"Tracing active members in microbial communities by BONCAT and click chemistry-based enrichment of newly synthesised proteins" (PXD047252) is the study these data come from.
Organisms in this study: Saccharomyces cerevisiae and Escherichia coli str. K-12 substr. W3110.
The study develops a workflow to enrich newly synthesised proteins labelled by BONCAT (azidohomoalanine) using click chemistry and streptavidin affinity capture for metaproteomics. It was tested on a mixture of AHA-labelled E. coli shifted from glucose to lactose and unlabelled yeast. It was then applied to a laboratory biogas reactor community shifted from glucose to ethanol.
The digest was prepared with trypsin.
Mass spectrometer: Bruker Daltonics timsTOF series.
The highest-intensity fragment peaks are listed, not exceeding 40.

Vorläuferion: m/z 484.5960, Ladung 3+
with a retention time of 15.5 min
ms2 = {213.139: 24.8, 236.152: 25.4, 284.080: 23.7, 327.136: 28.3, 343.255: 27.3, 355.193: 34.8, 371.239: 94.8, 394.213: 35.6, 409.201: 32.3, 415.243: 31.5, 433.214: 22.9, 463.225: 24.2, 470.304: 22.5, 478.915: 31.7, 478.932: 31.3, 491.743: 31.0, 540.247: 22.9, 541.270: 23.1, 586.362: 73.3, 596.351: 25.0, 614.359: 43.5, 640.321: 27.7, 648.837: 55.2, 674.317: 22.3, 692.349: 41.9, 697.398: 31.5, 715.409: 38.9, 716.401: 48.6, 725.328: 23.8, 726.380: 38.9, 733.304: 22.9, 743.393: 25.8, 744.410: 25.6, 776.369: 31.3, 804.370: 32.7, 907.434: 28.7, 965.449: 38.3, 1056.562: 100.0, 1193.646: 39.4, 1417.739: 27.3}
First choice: RTLVGSEYNTRR
Confidence: 90%
Calculated mass: 1450.7641 Da
Mass error: +1.4 ppm
Share of listed intensity explained: 46%
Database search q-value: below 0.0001
From protein: Galactokinase (galK, P0A6T4)
Measured neutral mass: 1450.766 Da
Order taken from the database: R1-L3, Y8-R12
Identified fragments: 355.193 is y_5++; 463.225 is y_7++ +SE; 491.743 is y_8++ +G; 541.270 is y_9++ +V; 371.239 is b_3 +RTL; 470.304 is b_4 +V; 614.359 is b_6 +GS; 743.393 is b_7 +E; 415.243 is y_3-NH3; 692.349 is y_5-NH3; 907.434 is y_7-H2O; 965.449 is y_8-NH3; 596.351 is b_6-H2O; 726.380 is b_7-NH3; 586.362 is a_6; 715.409 is a_7; 478.915 is prec-NH3+++